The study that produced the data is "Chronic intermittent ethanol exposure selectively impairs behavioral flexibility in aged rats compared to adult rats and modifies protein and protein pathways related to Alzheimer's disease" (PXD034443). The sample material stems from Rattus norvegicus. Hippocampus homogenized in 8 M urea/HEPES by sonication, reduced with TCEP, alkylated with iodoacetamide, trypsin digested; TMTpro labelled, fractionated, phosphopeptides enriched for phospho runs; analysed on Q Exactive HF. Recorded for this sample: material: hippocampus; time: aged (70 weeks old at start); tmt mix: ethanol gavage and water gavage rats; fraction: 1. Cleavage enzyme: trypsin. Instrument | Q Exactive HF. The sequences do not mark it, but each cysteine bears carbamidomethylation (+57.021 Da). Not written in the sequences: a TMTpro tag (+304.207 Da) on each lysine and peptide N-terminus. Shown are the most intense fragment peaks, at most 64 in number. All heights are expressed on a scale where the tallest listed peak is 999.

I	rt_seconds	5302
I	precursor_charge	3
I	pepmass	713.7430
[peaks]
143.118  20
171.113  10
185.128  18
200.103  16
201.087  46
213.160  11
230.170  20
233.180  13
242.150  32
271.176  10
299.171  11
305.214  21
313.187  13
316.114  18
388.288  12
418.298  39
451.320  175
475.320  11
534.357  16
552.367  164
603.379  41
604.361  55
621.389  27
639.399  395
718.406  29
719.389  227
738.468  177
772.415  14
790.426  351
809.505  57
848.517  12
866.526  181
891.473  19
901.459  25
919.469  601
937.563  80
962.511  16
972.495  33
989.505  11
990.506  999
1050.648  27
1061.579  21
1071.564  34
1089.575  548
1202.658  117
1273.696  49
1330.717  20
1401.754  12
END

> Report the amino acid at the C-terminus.
Residue: lysine (K).

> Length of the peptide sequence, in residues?
It contains 16 residues.

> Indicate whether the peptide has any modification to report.
No, none.

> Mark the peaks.
451.320,y1 +K
552.367,y2 +T
639.399,y3 +S
738.468,y4 +V
809.505,y5 +A
866.526,y6 +G
937.563,y7 +A
1050.648,y8 +L
418.298,b1 +L
475.320,b2 +G
604.361,b3 +E
719.389,b4 +D
790.426,b5 +A
919.469,b6 +E
990.506,b7 +A
1089.575,b8 +V
1202.658,b9 +L
1273.696,b10 +A
1330.717,b11 +G
1401.754,b12 +A
534.357,y2-H2O
621.389,y3-H2O
848.517,y6-H2O
772.415,b5-H2O
901.459,b6-H2O
972.495,b7-H2O
1071.564,b8-H2O
891.473,a6
962.511,a7
1061.579,a8
143.118,int(AV-CO)
171.113,int(AV)
185.128,int(LA)
200.103,int(AGA)
201.087,int(AE)
213.160,int(VL)
242.150,int(LAG)
299.171,int(AGAV)
313.187,int(LAGA)
316.114,int(EDA)
305.214,tag ion

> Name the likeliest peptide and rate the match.
LGEDAEAVLAGAVSTK
Probability correct: 0.99
Also possible: nothing close

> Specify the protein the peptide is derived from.
Mitochondrial coenzyme A transporter SLC25A42 (Slc25a42, P0C546), residues 12 to 27.